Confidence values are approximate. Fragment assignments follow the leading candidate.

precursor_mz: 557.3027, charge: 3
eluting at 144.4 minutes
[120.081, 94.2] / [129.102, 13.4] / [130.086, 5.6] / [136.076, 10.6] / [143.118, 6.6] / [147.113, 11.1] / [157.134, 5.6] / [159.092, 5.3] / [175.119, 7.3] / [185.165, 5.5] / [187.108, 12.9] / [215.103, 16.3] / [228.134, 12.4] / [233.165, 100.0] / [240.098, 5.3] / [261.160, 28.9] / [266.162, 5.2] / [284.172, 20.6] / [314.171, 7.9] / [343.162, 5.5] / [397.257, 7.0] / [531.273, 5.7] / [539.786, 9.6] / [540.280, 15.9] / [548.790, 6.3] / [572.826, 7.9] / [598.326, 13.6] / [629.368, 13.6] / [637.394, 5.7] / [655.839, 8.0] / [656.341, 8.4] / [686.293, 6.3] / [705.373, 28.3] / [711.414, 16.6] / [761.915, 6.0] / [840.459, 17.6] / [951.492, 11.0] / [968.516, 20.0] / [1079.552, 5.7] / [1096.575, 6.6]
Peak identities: 147.113 -> y1, 284.172 -> y2, 397.257 -> y3, 711.414 -> y6, 840.459 -> y7, 968.516 -> y8, 1096.575 -> y9, 548.790 -> y9^2, 598.326 -> y10^2, 655.839 -> y11^2, 705.373 -> y12^2, 761.915 -> y13^2, 261.160 -> b2, 129.102 -> y1-H2O, 130.086 -> y1-NH3, 266.162 -> y2-H2O, 951.492 -> y8-NH3, 1079.552 -> y9-NH3, 539.786 -> y9-H2O^2, 540.280 -> y9-NH3^2, 233.165 -> a2, 187.108 -> VD-CO internal, 215.103 -> VD internal, 228.134 -> VQ internal, 314.171 -> VDV internal, 343.162 -> DVQ internal, 120.081 -> immonium F, 656.341 -> y11^2 M+1
Proposed sequence: FIVDVQQESNLLHK
Posterior probability: 0.99
Calculated mass: 1668.8835 Da; Matched intensity: 86%; Cleavages seen: 11 of 13; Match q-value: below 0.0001; Source protein: MMS19 nucleotide excision repair protein (Mms19, Q95U54); Residues: 581-594; Organism: Drosophila melanogaster

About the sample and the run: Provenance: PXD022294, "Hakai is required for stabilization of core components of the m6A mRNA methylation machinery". Species sampled: Drosophila melanogaster. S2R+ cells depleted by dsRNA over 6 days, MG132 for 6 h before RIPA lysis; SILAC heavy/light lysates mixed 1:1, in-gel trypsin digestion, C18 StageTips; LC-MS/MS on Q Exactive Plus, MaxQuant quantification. Experimental condition: strain: S2R+; material: cells; genotype: control knockdown (lacZ dsRNA). Cleaved with trypsin. The spectra come from Q Exactive Plus, and fragmentation was by HCD.